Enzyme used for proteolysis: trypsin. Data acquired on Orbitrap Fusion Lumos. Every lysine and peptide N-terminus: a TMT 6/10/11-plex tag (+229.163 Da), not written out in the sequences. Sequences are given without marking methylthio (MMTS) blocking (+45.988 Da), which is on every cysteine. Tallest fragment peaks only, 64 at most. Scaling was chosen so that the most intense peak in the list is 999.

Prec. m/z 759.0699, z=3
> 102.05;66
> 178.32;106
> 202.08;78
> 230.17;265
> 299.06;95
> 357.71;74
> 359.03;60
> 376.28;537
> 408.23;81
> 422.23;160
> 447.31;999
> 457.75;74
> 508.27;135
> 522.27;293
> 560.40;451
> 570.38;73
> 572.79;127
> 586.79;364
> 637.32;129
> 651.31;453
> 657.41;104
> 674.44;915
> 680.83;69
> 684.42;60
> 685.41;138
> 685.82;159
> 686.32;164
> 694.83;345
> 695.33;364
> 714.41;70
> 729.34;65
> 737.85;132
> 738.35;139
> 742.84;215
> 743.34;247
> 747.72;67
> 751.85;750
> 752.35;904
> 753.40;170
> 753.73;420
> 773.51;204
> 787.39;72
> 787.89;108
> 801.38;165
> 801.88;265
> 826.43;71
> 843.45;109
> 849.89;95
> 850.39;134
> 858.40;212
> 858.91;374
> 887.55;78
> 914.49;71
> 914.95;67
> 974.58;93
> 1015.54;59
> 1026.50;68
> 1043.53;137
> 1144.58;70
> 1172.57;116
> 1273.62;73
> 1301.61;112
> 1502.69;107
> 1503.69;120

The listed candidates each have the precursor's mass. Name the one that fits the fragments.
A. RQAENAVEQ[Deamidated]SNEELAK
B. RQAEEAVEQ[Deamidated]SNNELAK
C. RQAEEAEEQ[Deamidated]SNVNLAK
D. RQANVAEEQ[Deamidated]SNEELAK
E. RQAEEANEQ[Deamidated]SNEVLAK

C
Matches among the b and y ions: 7 for A, 11 for B, 25 for C, 5 for D and 11 for E.

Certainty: almost certain
Fragment annotation: 447.31 y_2 | 674.44 y_4 | 752.35 b_11²⁺ isotope | 751.85 b_11²⁺ | 376.28 y_1 | 651.31 b_9²⁺ | 560.40 y_3 | 753.73 p-NH3³⁺ isotope | 858.91 b_13²⁺ isotope | 586.79 b_8²⁺ | 695.33 b_10²⁺ isotope | 694.83 b_10²⁺ | 522.27 b_7²⁺ | 230.17 cleaved tag | 801.88 b_12²⁺ isotope | 743.34 b_11-H2O²⁺ isotope | 742.84 b_11-H2O²⁺ | 858.40 b_13²⁺ | 773.51 y_5 | 753.40 p-NH3³⁺ | 801.38 b_12²⁺ | 686.32 b_10-H2O²⁺ isotope | 422.23 b_5²⁺ | 685.82 b_10-H2O²⁺ | 1043.53 b_7 | 850.39 b_13-NH3²⁺ isotope | 1503.69 b_11 isotope | 1172.57 b_8 | 1301.61 b_9 | 843.45 b_5 | 1502.69 b_11 | 657.41 y_4-NH3 | 849.89 b_13-NH3²⁺ | 974.58 y_7 | 202.08 int. SN | 887.55 y_6 | 457.75 b_6²⁺ | 357.71 b_4²⁺ | 1273.62 a_9 | 826.43 b_5-NH3 | 914.49 b_6 | 714.41 b_4 | 1144.58 a_8 | 1026.50 b_7-NH3 | 914.95 b_14²⁺ | 102.05 E immonium | 1015.54 a_7